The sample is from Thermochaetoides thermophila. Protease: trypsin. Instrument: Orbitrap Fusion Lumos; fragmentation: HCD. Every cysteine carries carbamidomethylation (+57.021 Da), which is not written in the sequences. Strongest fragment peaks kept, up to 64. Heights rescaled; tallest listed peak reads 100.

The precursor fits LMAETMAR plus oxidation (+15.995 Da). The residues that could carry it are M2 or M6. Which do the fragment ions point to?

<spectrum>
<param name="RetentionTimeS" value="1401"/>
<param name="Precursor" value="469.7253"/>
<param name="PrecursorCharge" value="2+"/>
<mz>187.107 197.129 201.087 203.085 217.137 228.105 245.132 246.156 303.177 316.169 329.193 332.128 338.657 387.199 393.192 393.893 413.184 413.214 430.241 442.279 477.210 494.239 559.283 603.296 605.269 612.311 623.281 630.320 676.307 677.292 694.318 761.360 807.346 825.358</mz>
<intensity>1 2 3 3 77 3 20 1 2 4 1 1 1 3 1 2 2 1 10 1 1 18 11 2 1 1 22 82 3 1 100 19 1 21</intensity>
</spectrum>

Evidence: b2+ at 245.132, y5+ at 623.281 and y6+ at 694.318. Fits M6. Does not fit M2. The site of modification is M6; the peptide is LMAETM(+15.99)AR.

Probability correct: 99%
Matched peaks:
mz,ion
694.318,y6+
630.320,y6-CH4SO+
217.137,a2+
623.281,y5+
825.358,y7+
245.132,b2+
761.360,y7-CH4SO+
494.239,y4+
559.283,y5-CH4SO+
430.241,y4-CH4SO+
316.169,b3+
201.087,internal AE
203.085,internal MA
676.307,y6-H2O+
413.184,y7++
807.346,y7-H2O+
605.269,y5-H2O+
338.657,y6-H2O++
393.192,y3+
246.156,y2+
332.128,internal MAE
677.292,y6-NH3+
477.210,y4-NH3+
329.193,y3-CH4SO+